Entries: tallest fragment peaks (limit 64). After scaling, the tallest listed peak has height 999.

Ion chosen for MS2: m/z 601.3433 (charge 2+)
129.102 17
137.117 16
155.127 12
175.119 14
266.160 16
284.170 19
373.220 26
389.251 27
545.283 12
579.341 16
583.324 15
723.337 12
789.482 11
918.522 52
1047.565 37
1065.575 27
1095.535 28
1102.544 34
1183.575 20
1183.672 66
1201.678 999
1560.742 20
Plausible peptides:
  R(+10.01)FEK(+8.01)PLEEK(+8.01) | 0.90
Mods: a heavy SILAC label on R1, a heavy SILAC label on K4 and a heavy SILAC label on K9
Formula: C35[13C]18H86N6[15N]8O16
Calculated monoisotopic mass: 1200.6713 Da
Error: +0.6 ppm
Share of listed intensity explained: 79%
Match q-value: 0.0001
Protein's organism: Homo sapiens
Precursor neutral mass: 1200.672 Da
Residues the ladder does not order: R1-K4, P5-L6
Fragment matches: 137.12 (y1-H2O), 155.13 (y1), 266.16 (y2-H2O), 284.17 (y2), 579.34 (b4), 789.48 (b6), 918.52 (b7), 1047.57 (b8), 1201.68 (parent)

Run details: Species: Homo sapiens. Experimental condition: strain: Jurkat T cells with heavy-labelled Raji B cells; material: PD-1-OST affinity-purified complexes from cell lysate; extract: Strep-Tactin affinity purification. Protease used: trypsin. The mass spectrometer used for acquisition was Orbitrap Fusion Lumos. Where isotope peaks gave a fragment's charge, it was converted to its singly charged m/z.